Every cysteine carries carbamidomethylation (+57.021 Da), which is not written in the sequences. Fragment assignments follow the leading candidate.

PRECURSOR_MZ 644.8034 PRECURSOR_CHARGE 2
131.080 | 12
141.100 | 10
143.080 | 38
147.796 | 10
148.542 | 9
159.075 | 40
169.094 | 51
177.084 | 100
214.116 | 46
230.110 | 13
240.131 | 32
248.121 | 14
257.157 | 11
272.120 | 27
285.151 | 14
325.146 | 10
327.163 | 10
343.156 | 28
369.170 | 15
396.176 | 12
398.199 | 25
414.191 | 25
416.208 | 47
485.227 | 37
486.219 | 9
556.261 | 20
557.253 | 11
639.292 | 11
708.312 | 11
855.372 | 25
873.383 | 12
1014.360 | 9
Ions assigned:
y2 +SA	177.08
y3 +A	248.12
y5 +PA	416.21
b2 +AA	143.08
b3 +A	214.12
b4 +A	285.15
b5 +E	414.19
b6 +A	485.23
b7 +A	556.26
b10 +TSE	873.38
y2-H2O	159.08
y3-H2O	230.11
y5-H2O	398.20
b5-H2O	396.18
b8-H2O	639.29
b10-H2O	855.37
a4	257.16
int(PA-CO)	141.10
int(PA)	169.09
int(PAA)	240.13
int(AAE)	272.12
int(PAAS)	327.16
int(AAAE)	343.16
int(EPAA)	369.17
Proposed peptides: {"AAAAEAATSEPAASA": "firm"}
PTMs: none
Formula: C52H85N15O23
Calculated monoisotopic mass: 1287.5943 Da
Error: -1.6 ppm
Bonds covered: 9 of 14
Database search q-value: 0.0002

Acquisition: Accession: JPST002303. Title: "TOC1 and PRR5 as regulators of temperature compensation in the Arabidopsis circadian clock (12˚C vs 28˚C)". The material is from Arabidopsis thaliana. The digest was prepared with trypsin. Measured on Orbitrap Exploris 480 (HCD).